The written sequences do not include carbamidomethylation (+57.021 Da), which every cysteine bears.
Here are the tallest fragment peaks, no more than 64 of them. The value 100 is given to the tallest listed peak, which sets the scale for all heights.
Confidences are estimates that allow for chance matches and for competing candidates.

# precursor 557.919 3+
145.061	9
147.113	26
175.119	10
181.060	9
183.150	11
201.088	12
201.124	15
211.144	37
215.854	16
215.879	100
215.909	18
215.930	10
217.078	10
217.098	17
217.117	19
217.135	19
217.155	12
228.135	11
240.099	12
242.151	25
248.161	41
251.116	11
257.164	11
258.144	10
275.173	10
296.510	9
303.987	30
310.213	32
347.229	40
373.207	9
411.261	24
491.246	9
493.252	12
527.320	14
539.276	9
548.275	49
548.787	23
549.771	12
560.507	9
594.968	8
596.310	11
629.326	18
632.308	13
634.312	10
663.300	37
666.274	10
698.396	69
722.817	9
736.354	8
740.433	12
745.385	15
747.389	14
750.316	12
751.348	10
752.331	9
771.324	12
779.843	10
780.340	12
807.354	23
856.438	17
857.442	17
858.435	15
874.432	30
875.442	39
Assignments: {"147.113": "y1", "275.173": "y2", "491.246": "y4", "548.275": "y5", "663.300": "y6", "750.316": "y7", "807.354": "y8", "666.274": "y12²⁺", "722.817": "y13²⁺", "779.843": "y14²⁺", "228.135": "b2", "736.354": "b6", "257.164": "y2-H2O", "258.144": "y2-NH3", "771.324": "y14-NH3²⁺", "780.340": "y14²⁺+i"}
Proposed sequence: LNLHEEEGSN[Deamidated]GSEQK
Confidence in the match: very high, 99%
Modified residues: deamidation on N10
Elemental formula: C67H106N20O30
Share of listed intensity explained: 22%
Cleavages seen: 11 of 14
Neutral mass: 1670.735 Da
Stretches of unproven order: H4-E6, S12-E13

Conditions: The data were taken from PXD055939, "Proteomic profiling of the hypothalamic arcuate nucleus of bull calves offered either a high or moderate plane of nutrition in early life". The sample was taken from Bos taurus. Tissue homogenised with beads, protein extracted and digested with the PreOmics iST kit; peptides in 3% acetonitrile/0.1% formic acid analysed by label-free nanoLC-MS/MS on an M-Class UPLC coupled to a Q Exactive HF-X; MaxQuant/Andromeda search. Sample details: material: hypothalamic arcuate nucleus. Protein cleavage by trypsin. Precursors were fragmented using HCD.